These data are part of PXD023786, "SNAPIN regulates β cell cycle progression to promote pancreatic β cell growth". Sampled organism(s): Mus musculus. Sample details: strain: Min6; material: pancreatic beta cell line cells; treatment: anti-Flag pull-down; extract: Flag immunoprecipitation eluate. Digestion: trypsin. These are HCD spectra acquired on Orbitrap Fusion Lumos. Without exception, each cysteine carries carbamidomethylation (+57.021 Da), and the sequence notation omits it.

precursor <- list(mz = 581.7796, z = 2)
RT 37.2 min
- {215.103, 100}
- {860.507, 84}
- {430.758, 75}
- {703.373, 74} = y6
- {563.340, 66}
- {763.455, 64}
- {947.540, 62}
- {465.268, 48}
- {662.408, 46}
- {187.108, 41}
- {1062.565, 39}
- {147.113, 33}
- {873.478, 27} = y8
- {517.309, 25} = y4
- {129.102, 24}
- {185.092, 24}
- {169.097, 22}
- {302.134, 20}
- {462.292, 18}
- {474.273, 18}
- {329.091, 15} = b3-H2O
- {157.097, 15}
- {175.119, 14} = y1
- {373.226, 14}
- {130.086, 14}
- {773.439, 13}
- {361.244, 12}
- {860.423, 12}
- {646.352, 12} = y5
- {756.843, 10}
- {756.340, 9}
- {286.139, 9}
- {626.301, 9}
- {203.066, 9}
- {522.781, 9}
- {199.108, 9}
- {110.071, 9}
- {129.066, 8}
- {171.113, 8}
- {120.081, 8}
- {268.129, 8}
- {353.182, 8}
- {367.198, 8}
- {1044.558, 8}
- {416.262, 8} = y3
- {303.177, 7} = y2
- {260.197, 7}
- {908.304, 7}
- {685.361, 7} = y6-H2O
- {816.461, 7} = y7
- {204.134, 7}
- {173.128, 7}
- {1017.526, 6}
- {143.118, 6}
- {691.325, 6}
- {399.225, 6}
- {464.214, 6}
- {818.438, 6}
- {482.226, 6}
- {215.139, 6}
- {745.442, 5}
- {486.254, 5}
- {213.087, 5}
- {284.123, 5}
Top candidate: ECGLGETLQR
Reliability: very strong
Other contenders: none
Molecular formula: C46H79N15O18S; Explained intensity: 15%; Protein's organism: Mus musculus; Precursor neutral mass: 1161.545 Da